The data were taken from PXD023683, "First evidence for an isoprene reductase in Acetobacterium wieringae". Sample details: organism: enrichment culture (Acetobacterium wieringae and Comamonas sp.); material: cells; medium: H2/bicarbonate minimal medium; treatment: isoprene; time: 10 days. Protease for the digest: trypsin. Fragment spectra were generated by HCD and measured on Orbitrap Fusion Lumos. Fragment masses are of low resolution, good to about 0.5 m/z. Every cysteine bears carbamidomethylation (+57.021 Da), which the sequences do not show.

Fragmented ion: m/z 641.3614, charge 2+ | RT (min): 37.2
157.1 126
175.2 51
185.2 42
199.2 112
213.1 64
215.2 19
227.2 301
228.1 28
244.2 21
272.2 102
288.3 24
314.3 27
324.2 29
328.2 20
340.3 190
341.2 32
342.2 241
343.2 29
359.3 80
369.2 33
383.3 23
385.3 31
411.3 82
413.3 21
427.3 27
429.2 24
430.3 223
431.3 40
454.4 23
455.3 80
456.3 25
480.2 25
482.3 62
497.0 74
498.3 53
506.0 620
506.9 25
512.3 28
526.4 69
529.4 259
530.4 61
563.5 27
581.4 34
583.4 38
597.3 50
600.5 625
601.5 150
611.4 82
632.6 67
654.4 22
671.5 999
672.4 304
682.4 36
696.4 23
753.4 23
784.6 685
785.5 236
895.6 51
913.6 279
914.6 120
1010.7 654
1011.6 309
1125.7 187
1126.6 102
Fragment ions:
y1+ +R	175.2
y2+ +L	288.3
y3+ +A	359.3
y4+ +A	430.3
y5+ +V	529.4
y6+ +A	600.5
y7+ +A	671.5
y8+ +L	784.6
y9+ +E	913.6
y10+ +P	1010.7
y10++	506.0
y11+ +D	1125.7
y11++	563.5
b2+ +GV	157.1
b3+ +D	272.2
b4+ +P	369.2
b5+ +E	498.3
b6+ +L	611.4
b7+ +A	682.4
b8+ +A	753.4
y3-NH3+	342.2
y4-NH3+	413.3
y5-NH3+	512.3
b5-H2O+	480.2
a3+	244.2
precursor-H2O++	632.6
y4+ isotope	431.3
y5+ isotope	530.4
y6+ isotope	601.5
y7+ isotope	672.4
y8+ isotope	785.5
y9+ isotope	914.6
y10+ isotope	1011.6
y11+ isotope	1126.6
Interpretation: GVDPELAAVAALR (almost certain)
Bonds covered: 11 of 12 | Measured neutral mass: 1280.708 Da | Residues whose order the peaks leave open: G1-V2